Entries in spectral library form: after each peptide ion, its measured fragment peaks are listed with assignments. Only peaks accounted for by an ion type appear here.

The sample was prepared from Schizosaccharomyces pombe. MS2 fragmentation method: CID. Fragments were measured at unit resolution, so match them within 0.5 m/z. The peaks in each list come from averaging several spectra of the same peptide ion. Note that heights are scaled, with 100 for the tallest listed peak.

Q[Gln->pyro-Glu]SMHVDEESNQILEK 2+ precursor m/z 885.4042
```text
	1204.50|100 <y(10)>
	1303.50|43 <y(11)>
	1205.50|40 <y(10)+i>
	467.20|37 <b(4)>
	939.30|35 <b(8)>
	960.50|29 <y(8)>
	831.50|28 <y(7)>
	439.20|27 <a(4)>
	1268.40|27 <b(11)>
	720.70|26 <y(12)²⁺>
	1381.50|25 <b(12)>
	566.20|24 <b(5)>
	681.30|23 <b(6)>
	538.20|20 <a(5)>
	1089.50|19 <y(9)>
	1494.60|18 <b(13)>
	1623.70|17 <b(14)>
	635.00|16 <b(11)²⁺>
	1140.50|13 <b(10)>
	940.40|11 <b(8)+i>
	682.30|9 <b(6)+i>
	389.30|9 <y(3)>
	468.20|8 <b(4)+i>
	1008.30|8 <b(9)-H2O>
	1071.60|8 <y(9)-H2O>
	1026.40|8 <b(9)>
	744.50|7 <y(6)>
```
Probability correct: 99%

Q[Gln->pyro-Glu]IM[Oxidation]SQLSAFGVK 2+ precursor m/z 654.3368
```text
	1161.40|100 <b(11)>
	645.70|73 <parent-H2O²⁺>
	608.40|71 <y(6)>
	721.60|65 <y(7)>
	700.50|54 <b(6)>
	587.20|51 <b(5)>
	1005.50|45 <b(9)>
	787.30|42 <b(7)>
	936.60|34 <y(9)>
	542.30|22 <y(10)²⁺>
	450.50|15 <y(4)>
	521.50|11 <y(5)>
```
Probability correct: 99%

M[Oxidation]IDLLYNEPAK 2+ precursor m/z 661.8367
```text
	721.30|100 <y(6)>
	652.60|75 <parent-H2O²⁺>
	1062.50|57 <y(9)>
	834.40|54 <y(7)>
	602.10|31 <b(5)>
	558.40|25 <y(5)>
	722.40|24 <y(6)+i>
	376.20|23 <b(3)>
	489.30|20 <b(4)>
	947.40|19 <y(8)>
	315.20|19 <y(3)>
	1063.60|19 <y(9)+i>
	835.50|17 <y(7)+i>
	1008.40|16 <b(8)>
	765.40|14 <b(6)>
	261.10|12 <b(2)>
	233.20|11 <a(2)>
	444.20|10 <y(4)>
	490.20|8 <b(4)+i>
	948.40|8 <y(8)+i>
	1176.40|7 <b(10)>
	991.30|7 <b(8)-NH3>
```
Probability correct: 99%

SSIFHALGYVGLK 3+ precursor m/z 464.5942
```text
	609.60|100 <y(11)²⁺>
	553.00|45 <y(10)²⁺>
	636.40|16 <y(6)>
	653.00|7 <y(12)²⁺>
	479.50|7 <y(9)²⁺>
	175.10|5 <b(2)>
	637.50|4 <y(6)+i>
	270.10|4 <b(3)-H2O>
	749.40|3 <y(7)>
	820.50|3 <y(8)>
```
Probability correct: 99%

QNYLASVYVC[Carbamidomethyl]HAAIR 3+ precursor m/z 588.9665
```text
	623.80|100 <y(11)²⁺>
	495.20|47 <y(8)²⁺>
	567.50|35 <y(5)>
	727.40|33 <y(6)>
	680.60|33 <y(12)²⁺>
	761.80|29 <y(13)²⁺>
	544.80|19 <y(9)²⁺>
	826.30|16 <y(7)>
	414.00|15 <y(7)²⁺>
	430.40|14 <y(4)>
	389.20|11 <b(3)-NH3 or b(7)²⁺>
```
Probability correct: 99%